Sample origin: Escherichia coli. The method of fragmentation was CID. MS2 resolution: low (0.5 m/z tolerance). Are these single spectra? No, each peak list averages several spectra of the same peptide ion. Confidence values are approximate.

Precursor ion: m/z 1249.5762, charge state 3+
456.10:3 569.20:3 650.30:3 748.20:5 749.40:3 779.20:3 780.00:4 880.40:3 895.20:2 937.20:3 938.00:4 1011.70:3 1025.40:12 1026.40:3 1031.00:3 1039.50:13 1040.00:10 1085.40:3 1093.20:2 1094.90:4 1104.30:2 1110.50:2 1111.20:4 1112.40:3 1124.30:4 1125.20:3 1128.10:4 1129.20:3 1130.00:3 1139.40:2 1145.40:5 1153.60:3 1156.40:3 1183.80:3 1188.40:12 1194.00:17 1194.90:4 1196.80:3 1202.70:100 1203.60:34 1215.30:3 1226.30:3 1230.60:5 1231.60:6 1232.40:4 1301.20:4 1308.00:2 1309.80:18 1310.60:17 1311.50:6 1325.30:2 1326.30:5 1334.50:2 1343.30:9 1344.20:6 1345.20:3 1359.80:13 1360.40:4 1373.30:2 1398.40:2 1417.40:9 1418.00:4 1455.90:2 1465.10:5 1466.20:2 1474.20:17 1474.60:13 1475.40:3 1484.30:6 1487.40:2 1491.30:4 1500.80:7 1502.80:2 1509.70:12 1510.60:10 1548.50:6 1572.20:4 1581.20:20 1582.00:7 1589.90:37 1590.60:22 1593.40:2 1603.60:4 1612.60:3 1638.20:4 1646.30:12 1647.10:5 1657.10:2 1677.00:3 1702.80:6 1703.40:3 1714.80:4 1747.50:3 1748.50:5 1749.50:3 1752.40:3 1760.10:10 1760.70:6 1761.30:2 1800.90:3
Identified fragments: {"456.10": "b4", "569.20": "b5", "748.20": "y6", "1039.50": "y18^2", "1110.50": "b10-H2O", "1194.00": "y21-NH3^2 or y21-H2O^2", "1202.70": "y21^2", "1309.80": "y23^2", "1359.80": "y24^2", "1417.40": "y25^2", "1474.20": "y26^2", "1509.70": "y27^2", "1589.90": "y28^2", "1593.40": "b28^2", "1646.30": "y29^2", "1702.80": "y30^2", "1714.80": "b30^2", "1760.10": "y31^2 or y15", "1800.90": "b32^2"}
Best match: NLDLIC[Carbamidomethyl]ANDVSQPTQGFNSDNNALHLFWQDGDK (99%)
Protein: Coenzyme A biosynthesis bifunctional protein CoaBC (coaBC, P0ABQ0)
Residues: 346-378